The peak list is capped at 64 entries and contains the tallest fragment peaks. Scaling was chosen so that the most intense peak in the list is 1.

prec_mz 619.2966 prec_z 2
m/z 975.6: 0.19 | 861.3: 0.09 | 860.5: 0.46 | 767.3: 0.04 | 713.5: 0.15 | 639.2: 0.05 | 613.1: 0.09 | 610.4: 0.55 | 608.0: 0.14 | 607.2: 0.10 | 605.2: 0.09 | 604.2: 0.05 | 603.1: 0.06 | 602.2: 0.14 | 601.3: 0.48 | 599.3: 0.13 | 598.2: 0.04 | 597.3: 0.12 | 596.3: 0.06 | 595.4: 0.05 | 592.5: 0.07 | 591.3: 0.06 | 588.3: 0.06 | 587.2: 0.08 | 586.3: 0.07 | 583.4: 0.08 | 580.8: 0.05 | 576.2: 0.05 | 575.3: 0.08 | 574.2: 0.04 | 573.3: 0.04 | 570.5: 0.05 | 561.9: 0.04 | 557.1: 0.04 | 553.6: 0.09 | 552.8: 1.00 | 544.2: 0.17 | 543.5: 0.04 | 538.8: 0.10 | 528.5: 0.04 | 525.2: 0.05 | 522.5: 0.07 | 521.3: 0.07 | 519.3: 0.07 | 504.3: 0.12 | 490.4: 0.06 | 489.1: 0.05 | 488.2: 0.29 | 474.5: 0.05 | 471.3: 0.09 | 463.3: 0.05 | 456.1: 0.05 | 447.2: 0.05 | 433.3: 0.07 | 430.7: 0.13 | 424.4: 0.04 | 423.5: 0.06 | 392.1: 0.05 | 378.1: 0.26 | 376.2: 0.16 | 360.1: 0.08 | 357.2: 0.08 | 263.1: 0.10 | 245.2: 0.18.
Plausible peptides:
#1 (+229.16)-LQQNFDED	very high
PTMs: a TMT 6/10/11-plex tag on the N-terminus; Molecular formula: C50[13C]4H81N12[15N]O20; Monoisotopic mass: 1236.5825 Da; Mass error: -3.1 ppm; Matched intensity: 32%; Backbone bonds with an ion: 5 of 7; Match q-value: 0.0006; Protein: UV excision repair protein RAD23 homolog B (Rad23b, Q4KMA2); Location: 408-415; Species: Rattus norvegicus; Observed mass: 1236.579 Da; Residues whose order the peaks leave open: L1-Q2, E7-D8
Marked peaks:
y2-H2O	245.2
y2	263.1
y3-H2O	360.1
y3	378.1
b2	471.3
y4	525.2
b3	599.3
parent-H2O^2	610.4
y5	639.2
b4	713.5
y6	767.3
b5	860.5
b5 iso1	861.3
b6	975.6

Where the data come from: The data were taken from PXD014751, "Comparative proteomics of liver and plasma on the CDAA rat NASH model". The sample was sourced from Rattus norvegicus. Proteolytic enzyme: trypsin. Spectra from Orbitrap Fusion Lumos, fragmentation method CID. Fragment masses are of low resolution, good to about 0.5 m/z.